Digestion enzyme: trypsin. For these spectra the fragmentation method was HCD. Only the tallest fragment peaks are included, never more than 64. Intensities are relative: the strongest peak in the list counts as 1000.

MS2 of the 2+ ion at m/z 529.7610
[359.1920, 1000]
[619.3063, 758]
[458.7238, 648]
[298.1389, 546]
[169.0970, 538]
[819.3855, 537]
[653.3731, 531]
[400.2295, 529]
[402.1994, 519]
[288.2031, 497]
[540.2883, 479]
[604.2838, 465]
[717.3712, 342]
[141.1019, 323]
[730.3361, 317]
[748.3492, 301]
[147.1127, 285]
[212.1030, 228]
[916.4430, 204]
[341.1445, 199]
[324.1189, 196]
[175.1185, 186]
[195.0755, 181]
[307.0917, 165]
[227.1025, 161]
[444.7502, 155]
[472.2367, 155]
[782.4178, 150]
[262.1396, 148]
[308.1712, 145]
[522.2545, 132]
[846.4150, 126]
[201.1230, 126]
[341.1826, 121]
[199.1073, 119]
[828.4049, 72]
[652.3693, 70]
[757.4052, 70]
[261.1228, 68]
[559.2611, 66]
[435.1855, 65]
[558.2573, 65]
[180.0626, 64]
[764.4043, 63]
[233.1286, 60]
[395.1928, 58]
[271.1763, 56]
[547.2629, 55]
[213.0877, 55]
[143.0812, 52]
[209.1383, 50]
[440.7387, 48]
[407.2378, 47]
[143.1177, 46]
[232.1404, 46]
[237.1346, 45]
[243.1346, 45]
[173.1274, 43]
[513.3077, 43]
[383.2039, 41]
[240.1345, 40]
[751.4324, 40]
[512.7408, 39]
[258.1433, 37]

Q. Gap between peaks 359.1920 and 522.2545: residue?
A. Here the gap is 163.0625, a match for tyrosine (Y) with its residue mass of 163.0633.

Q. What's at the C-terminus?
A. K, lysine.

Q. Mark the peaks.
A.
- 143.0812: b2
- 147.1127: y1
- 240.1345: b3
- 262.1396: y2
- 298.1389: internal PAE
- 341.1826: y3-H2O
- 359.1920: y3
- 395.1928: internal PAEP
- 458.7238: y8++
- 522.2545: y4
- 558.2573: internal PAEPY
- 619.3063: y5
- 730.3361: y6-H2O
- 748.3492: y6
- 819.3855: y7
- 916.4430: y8

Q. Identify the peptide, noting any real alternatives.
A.
#1 AAPAEPYPDK: high, 99%
Likely interfering peptide: AVHVLYTQK [z=2] - b3 308.1712, b4 407.2378, y5 652.3693, y6 751.4324